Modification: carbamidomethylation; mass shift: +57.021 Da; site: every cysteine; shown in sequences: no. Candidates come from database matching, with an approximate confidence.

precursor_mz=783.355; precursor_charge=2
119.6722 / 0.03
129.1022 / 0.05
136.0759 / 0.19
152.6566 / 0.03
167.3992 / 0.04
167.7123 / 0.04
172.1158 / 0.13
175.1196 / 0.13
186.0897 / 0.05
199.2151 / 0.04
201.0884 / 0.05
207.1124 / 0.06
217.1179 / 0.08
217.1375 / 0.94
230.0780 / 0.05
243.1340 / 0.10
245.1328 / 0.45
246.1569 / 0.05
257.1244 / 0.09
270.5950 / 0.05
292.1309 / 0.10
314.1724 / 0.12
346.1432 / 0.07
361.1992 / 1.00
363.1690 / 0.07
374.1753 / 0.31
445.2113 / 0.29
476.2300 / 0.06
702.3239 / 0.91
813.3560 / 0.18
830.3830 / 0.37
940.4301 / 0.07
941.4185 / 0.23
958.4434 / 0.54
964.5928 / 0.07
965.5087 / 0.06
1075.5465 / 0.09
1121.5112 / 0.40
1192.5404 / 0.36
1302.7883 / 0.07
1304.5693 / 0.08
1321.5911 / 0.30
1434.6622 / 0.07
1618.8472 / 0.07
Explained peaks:
| m/z | ion |
|---|---|
| 175.1196 | y1+ +R |
| 361.1992 | y2+ +W |
| 476.2300 | y3+ +D |
| 702.3239 | y5+ +PE |
| 830.3830 | y6+ +Q |
| 958.4434 | y7+ +Q |
| 1121.5112 | y8+ +Y |
| 1192.5404 | y9+ +A |
| 1321.5911 | y10+ +E |
| 1434.6622 | y11+ +L |
| 245.1328 | b2+ +ML |
| 374.1753 | b3+ +E |
| 445.2113 | b4+ +A |
| 813.3560 | y6-NH3+ |
| 940.4301 | y7-H2O+ |
| 941.4185 | y7-NH3+ |
| 1304.5693 | y10-NH3+ |
| 217.1375 | a2+ |
| 201.0884 | int. EA |
| 243.1340 | int. LE |
| 257.1244 | int. QQ |
| 292.1309 | int. YQ |
| 314.1724 | int. LEA |
| 363.1690 | int. AYQ |
| 136.0759 | Imm-Y |
Proposed peptides:
1. MLEAYQQPEDWR: firm
Formula: C69H100N18O22S
Theoretical neutral mass: 1564.6980 Da
Bond coverage: 10 of 11
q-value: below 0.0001
Measured neutral mass: 1564.695 Da
Order not shown by the fragments: P8-E9

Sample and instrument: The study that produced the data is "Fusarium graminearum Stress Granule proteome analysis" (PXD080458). Species: Fusarium graminearum. The sample: extract: stress granule-enriched fraction. Protease for the digest: trypsin. Instrument: Q Exactive.